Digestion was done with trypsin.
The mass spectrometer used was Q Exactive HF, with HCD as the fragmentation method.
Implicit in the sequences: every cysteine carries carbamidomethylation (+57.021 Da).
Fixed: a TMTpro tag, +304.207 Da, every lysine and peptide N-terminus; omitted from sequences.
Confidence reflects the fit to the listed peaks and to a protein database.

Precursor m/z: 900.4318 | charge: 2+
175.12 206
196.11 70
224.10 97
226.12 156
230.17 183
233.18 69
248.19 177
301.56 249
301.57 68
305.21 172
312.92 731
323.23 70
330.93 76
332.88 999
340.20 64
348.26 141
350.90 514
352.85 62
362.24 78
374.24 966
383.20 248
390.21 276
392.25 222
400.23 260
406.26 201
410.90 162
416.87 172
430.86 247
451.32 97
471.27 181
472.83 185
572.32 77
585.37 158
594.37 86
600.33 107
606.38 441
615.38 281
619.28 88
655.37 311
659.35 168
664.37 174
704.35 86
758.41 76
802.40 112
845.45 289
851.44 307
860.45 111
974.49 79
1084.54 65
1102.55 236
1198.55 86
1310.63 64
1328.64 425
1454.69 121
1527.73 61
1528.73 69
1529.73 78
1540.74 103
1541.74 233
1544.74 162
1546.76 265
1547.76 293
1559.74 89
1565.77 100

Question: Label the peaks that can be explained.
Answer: 175.12 y1, 305.21 intact tag, 383.20 y3-NH3, 400.23 y3, 471.27 y4, 572.32 y5, 600.33 b3-H3PO4, 659.35 y6, 758.41 y7, 845.45 y8, 851.44 precursor-H3PO4++, 974.49 y9, 1084.54 y10-H2O, 1102.55 y10, 1310.63 y12-H2O, 1328.64 y12

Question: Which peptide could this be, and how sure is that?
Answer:
1) S(+79.97)PEQESVSTAPQR - 99%

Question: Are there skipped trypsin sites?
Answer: No.